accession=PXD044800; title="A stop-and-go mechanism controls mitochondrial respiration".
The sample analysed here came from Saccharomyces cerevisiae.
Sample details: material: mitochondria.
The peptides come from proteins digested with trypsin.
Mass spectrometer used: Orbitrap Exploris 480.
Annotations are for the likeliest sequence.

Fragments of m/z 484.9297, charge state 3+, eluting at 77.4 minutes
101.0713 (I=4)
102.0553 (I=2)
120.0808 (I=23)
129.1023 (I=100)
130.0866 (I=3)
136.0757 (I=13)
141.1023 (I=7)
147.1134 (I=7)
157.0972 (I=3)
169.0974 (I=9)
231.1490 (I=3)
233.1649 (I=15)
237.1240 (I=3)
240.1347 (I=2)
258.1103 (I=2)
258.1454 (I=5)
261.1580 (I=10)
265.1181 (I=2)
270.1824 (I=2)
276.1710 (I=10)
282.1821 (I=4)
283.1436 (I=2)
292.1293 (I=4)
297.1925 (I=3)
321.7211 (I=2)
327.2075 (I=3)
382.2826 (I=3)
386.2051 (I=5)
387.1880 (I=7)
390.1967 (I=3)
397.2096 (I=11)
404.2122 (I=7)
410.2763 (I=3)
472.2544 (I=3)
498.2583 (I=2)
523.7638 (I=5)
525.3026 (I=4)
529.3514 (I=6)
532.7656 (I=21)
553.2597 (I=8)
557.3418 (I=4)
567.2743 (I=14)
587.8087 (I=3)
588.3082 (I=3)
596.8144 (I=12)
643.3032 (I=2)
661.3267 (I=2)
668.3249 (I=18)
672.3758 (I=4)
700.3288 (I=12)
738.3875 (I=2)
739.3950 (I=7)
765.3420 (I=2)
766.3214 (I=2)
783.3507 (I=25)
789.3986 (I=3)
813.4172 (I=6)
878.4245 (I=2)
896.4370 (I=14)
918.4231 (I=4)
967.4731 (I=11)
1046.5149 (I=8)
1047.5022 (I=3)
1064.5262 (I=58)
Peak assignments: 147.1134 = y1 | 404.2122 = y3 | 567.2743 = y4 | 668.3249 = y5 | 783.3507 = y6 | 896.4370 = y7 | 967.4731 = y8 | 1064.5262 = y9 | 532.7656 = y9++ | 596.8144 = y10++ | 261.1580 = b2 | 557.3418 = b5 | 129.1023 = y1-H2O | 130.0866 = y1-NH3 | 258.1454 = y2-H2O | 386.2051 = y3-H2O | 387.1880 = y3-NH3 | 765.3420 = y6-H2O | 766.3214 = y6-NH3 | 878.4245 = y7-H2O | 1046.5149 = y9-H2O | 1047.5022 = y9-NH3 | 523.7638 = y9-H2O++ | 587.8087 = y10-H2O++ | 327.2075 = b6-NH3++ | 233.1649 = a2 | 529.3514 = a5 | 141.1023 = internal PA-CO | 169.0974 = internal PA | 237.1240 = internal TY-CO | 258.1103 = internal QE | 265.1181 = internal TY | 276.1710 = internal FK | 282.1821 = internal PAL | 292.1293 = internal YQ | 297.1925 = internal KPA | 397.2096 = internal PALD | 410.2763 = internal KPAL | 498.2583 = internal PALDT | 101.0713 = immonium Q | 102.0553 = immonium E | 120.0808 = immonium F | 136.0757 = immonium Y | 588.3082 = y10-H2O++ M+1
Proposed sequence: IFKPALDTYQEK - 99%
Mods: none
Precursor mass error: +0.9 ppm
Cleavages seen: 9 of 11
Protein: Mitochondrial membrane protein FMP33 (FMP33, P46998)
Precursor neutral mass: 1451.767 Da
Residues whose order the peaks leave open: I1-F2, Q10-E11